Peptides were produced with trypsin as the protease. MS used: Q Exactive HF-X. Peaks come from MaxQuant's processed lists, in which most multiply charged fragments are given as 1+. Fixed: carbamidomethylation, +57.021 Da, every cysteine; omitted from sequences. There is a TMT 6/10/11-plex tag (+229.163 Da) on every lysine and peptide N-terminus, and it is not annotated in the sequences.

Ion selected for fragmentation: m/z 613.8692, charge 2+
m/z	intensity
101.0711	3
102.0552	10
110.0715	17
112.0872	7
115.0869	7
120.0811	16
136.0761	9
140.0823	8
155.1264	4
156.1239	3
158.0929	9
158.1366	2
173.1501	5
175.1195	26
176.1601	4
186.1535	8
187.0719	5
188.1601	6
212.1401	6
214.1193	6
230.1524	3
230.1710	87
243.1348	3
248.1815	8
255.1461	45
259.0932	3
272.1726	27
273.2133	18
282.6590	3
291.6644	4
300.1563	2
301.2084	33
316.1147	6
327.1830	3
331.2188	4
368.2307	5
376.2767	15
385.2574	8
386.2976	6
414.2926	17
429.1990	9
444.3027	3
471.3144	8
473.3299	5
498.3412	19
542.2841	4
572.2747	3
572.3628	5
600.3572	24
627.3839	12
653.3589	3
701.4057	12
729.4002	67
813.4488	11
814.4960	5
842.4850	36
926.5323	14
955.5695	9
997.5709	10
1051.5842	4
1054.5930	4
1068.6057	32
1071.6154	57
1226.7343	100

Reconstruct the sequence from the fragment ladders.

Precursor neutral mass is 1225.724 Da (m/z 613.8692, charge state 2+).

y series (read from the C-terminus; start 19.018, water plus a proton):
y1 175.1195: +156.1017 = R
y2 272.1726: +97.0531 = P
y3 385.2574: +113.0848 = L/I
y4 498.3412: +113.0838 = L/I
y5 627.3839: +129.0427 = E
y ion 813.4488: +186.0649 = maybe W, or A + D, or E + G; order not shown
y ion 926.5323: +113.0835 = L/I
Difference between MH+ and the last y ion: 300.20 = A with the terminal +229.16

b series | from N-terminus | start H+ (1.007):
b1 301.2084: +300.2011 = A with the terminal +229.16
b2 414.2926: +113.0842 = L/I
b3 471.3144: +57.0218 = G
b4 600.3572: +129.0428 = E
b5 729.4002: +129.0430 = E
b6 842.4850: +113.0848 = L/I
b7 955.5695: +113.0845 = L/I
Taking water and the last b ion from MH+ leaves 253.15 = maybe P + R; order not shown

Matched peptide: AIGEELLPR. Calculated mass: 1225.723 Da. Caveat: nothing in these steps tells L from I.

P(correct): 99%
Annotated peaks:
y1 175.1195
y2 272.1726
y3 385.2574
y4 498.3412
y5 627.3839
y7 813.4488
y8 926.5323
b1 301.2084
b2 414.2926
b3 471.3144
b4 600.3572
b5 729.4002
b6 842.4850
b7 955.5695
y1-NH3 158.0929
y2-NH3 255.1461
y3-NH3 368.2307
a1 273.2133
a2 386.2976
a4 572.3628
a5 701.4057
prec 1226.7343
GE internal 187.0719
EL internal 243.1348
EE internal 259.0932
IGE internal 300.1563
GEE internal 316.1147
IGEE internal 429.1990
immonium E 102.0552
immonium R-NH3 112.0872
cleaved tag 230.1710